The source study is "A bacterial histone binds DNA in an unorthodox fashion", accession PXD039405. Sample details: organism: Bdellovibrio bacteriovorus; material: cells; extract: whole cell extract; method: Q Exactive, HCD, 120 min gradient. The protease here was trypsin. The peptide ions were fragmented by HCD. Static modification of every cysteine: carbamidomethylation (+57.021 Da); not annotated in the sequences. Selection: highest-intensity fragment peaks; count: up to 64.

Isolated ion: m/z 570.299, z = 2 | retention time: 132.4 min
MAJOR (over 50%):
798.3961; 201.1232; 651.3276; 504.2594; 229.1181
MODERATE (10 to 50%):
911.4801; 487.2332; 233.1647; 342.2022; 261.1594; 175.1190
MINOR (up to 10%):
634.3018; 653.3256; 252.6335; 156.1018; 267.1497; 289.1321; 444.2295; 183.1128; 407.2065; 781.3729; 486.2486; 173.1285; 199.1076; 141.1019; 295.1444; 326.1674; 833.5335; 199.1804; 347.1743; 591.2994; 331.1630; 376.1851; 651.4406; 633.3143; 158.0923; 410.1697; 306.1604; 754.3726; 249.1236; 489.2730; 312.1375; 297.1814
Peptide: DIIFFPTMR
Chance of being right: 99%
Other candidates: nothing close
Modifications: none | Molecular formula: C54H82N12O13S | Theoretical neutral mass: 1138.5845 Da | Bond coverage: 7 of 8 | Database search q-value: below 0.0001 | Protein: Lysine--tRNA ligase (lysS, A0A150WCT3) | Order not fixed by the main ion series: D1-I2
Ion assignments:
158.0923	y1-NH3
175.1190	y1
199.1076	internal-PT
201.1232	a2
229.1181	b2
233.1647	internal-IF-CO
252.6335	y4^2+
261.1594	internal-IF
267.1497	internal-FF-CO
289.1321	y2-NH3
295.1444	internal-FF
306.1604	y2
326.1674	y5^2+
342.2022	b3
407.2065	y3
486.2486	y4-H2O
487.2332	y4-NH3
489.2730	b4
504.2594	y4
633.3143	y5-H2O
634.3018	y5-NH3
651.3276	y5
781.3729	y6-NH3
798.3961	y6
911.4801	y7